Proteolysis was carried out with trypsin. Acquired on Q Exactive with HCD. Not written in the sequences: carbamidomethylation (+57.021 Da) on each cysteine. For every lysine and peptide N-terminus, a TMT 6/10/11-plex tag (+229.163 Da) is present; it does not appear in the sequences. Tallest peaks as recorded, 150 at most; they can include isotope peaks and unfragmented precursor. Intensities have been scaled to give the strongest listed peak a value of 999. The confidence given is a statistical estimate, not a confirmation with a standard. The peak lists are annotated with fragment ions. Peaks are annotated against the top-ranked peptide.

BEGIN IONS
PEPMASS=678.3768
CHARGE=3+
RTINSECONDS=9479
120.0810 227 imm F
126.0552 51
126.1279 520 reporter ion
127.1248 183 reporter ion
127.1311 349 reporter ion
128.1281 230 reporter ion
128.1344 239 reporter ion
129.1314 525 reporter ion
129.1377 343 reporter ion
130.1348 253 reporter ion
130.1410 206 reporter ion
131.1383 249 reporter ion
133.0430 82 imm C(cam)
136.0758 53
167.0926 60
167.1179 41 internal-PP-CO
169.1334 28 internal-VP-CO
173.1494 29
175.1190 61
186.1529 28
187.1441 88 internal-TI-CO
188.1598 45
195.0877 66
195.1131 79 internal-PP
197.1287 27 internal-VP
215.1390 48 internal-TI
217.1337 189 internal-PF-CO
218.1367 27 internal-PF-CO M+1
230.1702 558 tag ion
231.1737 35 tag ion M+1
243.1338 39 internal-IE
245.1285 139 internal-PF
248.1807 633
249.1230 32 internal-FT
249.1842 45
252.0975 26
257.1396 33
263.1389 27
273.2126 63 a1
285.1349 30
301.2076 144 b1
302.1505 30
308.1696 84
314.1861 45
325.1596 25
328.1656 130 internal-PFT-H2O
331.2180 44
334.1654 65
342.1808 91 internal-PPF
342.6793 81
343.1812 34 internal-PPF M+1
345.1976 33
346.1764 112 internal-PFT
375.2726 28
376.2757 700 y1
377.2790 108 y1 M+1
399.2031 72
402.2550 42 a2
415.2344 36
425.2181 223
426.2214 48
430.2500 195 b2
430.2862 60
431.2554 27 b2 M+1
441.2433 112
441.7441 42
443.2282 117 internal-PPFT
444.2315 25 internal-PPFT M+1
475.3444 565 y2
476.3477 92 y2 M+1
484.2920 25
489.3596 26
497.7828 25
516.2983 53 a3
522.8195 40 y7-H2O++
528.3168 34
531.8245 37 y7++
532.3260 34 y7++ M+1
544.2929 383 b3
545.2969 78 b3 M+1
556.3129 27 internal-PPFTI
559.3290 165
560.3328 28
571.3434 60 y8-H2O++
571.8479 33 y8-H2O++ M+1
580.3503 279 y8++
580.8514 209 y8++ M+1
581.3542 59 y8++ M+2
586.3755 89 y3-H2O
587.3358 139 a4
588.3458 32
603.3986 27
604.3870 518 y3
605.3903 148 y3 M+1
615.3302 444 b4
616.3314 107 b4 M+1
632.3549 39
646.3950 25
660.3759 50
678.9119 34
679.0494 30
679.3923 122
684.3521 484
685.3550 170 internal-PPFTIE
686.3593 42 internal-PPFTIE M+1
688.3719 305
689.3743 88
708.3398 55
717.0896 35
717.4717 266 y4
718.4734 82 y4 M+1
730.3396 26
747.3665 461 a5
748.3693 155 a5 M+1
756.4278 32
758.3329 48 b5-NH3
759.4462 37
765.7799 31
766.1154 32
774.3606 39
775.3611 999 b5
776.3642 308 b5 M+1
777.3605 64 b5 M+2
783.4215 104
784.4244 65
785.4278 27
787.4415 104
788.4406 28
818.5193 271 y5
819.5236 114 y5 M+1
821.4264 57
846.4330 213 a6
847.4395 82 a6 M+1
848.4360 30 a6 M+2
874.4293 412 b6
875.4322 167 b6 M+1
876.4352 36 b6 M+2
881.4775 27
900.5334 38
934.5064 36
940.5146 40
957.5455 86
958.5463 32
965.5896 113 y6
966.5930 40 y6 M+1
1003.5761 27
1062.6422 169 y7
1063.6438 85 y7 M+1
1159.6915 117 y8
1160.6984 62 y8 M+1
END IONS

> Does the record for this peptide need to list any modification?
Modifications to report: none.

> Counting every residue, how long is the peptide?
A total of 14 residues.

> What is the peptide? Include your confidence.
AENACVPPFTIEVK (almost certain, 99%)

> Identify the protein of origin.
Glycine amidinotransferase, mitochondrial (GATM, P50440), residues 83 to 96.